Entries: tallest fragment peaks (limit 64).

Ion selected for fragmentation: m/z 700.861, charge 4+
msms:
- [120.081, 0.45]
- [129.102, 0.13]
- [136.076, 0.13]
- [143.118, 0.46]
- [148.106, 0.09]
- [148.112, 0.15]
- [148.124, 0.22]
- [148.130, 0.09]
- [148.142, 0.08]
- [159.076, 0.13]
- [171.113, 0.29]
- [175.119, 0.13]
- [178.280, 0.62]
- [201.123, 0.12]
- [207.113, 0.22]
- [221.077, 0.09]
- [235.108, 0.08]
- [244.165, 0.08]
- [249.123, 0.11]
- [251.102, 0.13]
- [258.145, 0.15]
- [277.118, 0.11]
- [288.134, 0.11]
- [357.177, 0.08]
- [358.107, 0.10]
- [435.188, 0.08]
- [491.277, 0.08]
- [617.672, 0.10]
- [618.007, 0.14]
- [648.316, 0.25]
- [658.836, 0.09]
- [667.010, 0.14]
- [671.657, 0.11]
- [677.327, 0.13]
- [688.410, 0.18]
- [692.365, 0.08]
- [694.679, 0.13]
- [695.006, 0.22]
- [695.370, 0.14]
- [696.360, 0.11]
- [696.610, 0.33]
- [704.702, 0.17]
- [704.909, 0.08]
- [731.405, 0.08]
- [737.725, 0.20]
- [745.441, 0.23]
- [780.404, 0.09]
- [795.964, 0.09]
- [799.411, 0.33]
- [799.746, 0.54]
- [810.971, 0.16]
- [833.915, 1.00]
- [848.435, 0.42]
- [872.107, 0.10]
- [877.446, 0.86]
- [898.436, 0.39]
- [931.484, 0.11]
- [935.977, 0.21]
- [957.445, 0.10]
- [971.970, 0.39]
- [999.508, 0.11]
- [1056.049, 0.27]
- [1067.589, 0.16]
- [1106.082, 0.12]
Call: AVSFGEVLQDDFKTYAQNVISNAKR, fairly confident, 90%
Mods: none; Calculated mass: 2799.4192 Da; Cleavages seen: 9 of 24; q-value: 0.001; Protein match: Serine hydroxymethyltransferase (glyA, P39148); Organism: Bacillus subtilis; Precursor neutral mass: 2799.415 Da; Stretches of unproven order: A1-V2, E6-V7, D10-V19, I20-K24
Peak identities: 175.119 is y1 | 688.410 is y6 | 999.508 is y17++ | 1056.049 is y18++ | 780.404 is y20+++ | 799.411 is y21+++ | 848.435 is y22+++ | 877.446 is y23+++ | 171.113 is b2 | 258.145 is b3 | 931.484 is b9 | 143.118 is a2 | 696.360 is precursor-H2O++++ | 696.610 is precursor-NH3++++ | 357.177 is int(LQD) | 120.081 is imm F | 136.076 is imm Y | 799.746 is y21+++ M+1

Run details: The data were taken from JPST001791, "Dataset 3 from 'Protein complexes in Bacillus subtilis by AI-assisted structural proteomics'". Organism: Bacillus subtilis subsp. subtilis str. 168. Conditions of this sample: strain: 168; material: cells, soluble proteome; treatment: in-cell crosslinking with DSSO; extract: crosslinked peptides enriched by cation exchange and size exclusion chromatography. The protein sample was treated with trypsin for digestion. The experiment used Orbitrap Fusion Lumos as its mass spectrometer.